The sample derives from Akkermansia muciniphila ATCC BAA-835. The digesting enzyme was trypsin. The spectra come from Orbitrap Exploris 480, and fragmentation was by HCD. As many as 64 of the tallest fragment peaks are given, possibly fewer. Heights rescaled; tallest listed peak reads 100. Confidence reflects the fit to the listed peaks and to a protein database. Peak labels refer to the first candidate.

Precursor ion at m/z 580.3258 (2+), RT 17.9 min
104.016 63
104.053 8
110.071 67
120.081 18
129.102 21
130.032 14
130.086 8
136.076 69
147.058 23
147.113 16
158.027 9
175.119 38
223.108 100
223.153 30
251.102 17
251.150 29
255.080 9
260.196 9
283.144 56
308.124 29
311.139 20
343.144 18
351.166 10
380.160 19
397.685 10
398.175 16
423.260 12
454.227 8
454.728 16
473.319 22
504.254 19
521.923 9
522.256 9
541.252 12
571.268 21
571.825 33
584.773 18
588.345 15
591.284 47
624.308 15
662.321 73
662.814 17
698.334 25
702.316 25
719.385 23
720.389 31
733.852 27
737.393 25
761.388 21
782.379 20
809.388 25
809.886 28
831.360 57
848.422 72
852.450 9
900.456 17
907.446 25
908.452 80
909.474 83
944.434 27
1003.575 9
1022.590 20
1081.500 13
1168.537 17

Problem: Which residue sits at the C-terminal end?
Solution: That is lysine (K).

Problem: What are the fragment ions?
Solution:
147.113,y1 +K
260.196,y2 +L
423.260,y3 +Y
1022.590,y9
251.150,b2 +HL
624.308,b6
737.393,b7 +I
900.456,b8 +Y
129.102,y1-H2O
130.086,y1-NH3
719.385,b7-H2O
223.153,a2
110.071,immonium H
136.076,immonium Y

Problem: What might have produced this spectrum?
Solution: HLGTSQIYLK 99%
Likely co-fragmented peptide: YFSVASGGGTGR/2 at m/z 579.78, with y1 175.119, b2 311.139, y6 504.254, y7 591.284, y8 662.321, y9 761.388, y10 848.422